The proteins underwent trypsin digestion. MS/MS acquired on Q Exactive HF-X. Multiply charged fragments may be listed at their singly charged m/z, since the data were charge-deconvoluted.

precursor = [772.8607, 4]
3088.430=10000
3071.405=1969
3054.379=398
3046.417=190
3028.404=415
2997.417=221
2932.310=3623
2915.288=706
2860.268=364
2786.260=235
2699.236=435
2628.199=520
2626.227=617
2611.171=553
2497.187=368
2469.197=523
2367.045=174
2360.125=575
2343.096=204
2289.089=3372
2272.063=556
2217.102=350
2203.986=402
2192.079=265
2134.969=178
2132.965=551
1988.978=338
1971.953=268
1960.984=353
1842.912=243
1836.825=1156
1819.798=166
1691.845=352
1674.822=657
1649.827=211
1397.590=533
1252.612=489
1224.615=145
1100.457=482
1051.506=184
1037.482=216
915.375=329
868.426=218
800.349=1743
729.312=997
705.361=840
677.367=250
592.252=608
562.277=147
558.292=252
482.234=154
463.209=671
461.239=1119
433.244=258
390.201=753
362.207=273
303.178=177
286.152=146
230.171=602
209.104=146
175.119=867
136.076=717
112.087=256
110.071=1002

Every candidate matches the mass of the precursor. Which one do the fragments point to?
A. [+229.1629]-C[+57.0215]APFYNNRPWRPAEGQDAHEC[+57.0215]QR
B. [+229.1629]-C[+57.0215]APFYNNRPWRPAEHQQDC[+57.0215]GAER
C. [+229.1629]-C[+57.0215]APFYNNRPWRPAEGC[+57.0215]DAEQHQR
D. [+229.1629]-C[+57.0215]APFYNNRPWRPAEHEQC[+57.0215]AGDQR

Option: A; peptide: [+229.1629]-C[+57.0215]APFYNNRPWRPAEGQDAHEC[+57.0215]QR.

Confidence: very strong, 99%
Ions assigned:
imm(H): 110.071
imm(R-NH3): 112.087
imm(Y): 136.076
y_1: 175.119
internal AH: 209.104
whole tag: 230.171
y_2-NH3: 286.152
y_2: 303.178
a_1: 362.207
b_1: 390.201
a_2: 433.244
b_2: 461.239
y_3: 463.209
b_3: 558.292
y_4: 592.252
a_4: 677.367
b_4: 705.361
y_5: 729.312
y_6: 800.349
b_5: 868.426
y_7: 915.375
y_9: 1100.457
a_8: 1224.615
b_8: 1252.612
y_12: 1397.590
b_11-NH3: 1674.822
b_11: 1691.845
y_15-NH3: 1819.798
y_15: 1836.825
b_13-NH3: 1842.912
a_14: 1960.984
b_14-NH3: 1971.953
b_14: 1988.978
y_18-NH3: 2203.986
b_17-NH3: 2272.063
b_17: 2289.089
b_18-NH3: 2343.096
b_18: 2360.125
y_19-NH3: 2367.045
a_19: 2469.197
b_19: 2497.187
y_21-NH3: 2611.171
b_20: 2626.227
y_21: 2628.199
y_22: 2699.236
b_21: 2786.260
parent: 3088.430